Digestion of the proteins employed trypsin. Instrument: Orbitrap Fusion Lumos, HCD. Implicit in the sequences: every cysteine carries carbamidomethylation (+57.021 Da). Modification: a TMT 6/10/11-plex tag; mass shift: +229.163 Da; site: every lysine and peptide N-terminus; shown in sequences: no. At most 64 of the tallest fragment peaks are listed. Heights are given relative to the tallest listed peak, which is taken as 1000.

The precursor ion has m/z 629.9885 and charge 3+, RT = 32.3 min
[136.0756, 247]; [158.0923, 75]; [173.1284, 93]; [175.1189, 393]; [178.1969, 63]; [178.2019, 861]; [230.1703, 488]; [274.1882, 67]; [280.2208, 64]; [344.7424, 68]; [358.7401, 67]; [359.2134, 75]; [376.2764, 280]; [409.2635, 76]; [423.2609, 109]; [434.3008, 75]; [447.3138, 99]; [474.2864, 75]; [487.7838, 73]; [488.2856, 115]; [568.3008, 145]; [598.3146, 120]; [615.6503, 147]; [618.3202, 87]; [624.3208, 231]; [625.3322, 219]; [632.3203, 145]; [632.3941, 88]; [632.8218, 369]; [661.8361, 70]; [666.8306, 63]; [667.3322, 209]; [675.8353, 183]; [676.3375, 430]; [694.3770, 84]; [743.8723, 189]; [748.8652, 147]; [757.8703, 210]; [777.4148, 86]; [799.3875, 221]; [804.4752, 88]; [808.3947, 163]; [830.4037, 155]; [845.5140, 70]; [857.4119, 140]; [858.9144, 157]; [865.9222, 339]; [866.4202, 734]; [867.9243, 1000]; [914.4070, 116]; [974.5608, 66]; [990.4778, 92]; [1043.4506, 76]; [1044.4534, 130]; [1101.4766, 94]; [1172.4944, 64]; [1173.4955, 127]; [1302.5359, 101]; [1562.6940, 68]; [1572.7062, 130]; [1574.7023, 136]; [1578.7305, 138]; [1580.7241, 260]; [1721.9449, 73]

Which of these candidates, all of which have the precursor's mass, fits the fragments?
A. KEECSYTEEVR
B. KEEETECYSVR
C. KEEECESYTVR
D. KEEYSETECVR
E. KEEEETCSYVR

C
Per candidate, the matched b and y ions number 8 for A, 11 for B, 13 for C, 8 for D and 11 for E.

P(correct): 0.99
Ions assigned:
m/z 175.12: y1
m/z 274.19: y2
m/z 625.33: y5
m/z 914.41: y7
m/z 1043.45: y8
m/z 1172.49: y9
m/z 358.74: b2^2
m/z 845.51: b3
m/z 423.26: b3^2
m/z 974.56: b4
m/z 487.78: b4^2
m/z 632.32: b6^2
m/z 675.84: b7^2
m/z 158.09: y1-NH3
m/z 666.83: b7-H2O^2
m/z 799.39: b9-NH3^2
m/z 624.32: p-NH3^3
m/z 136.08: immonium Y
m/z 230.17: tag ion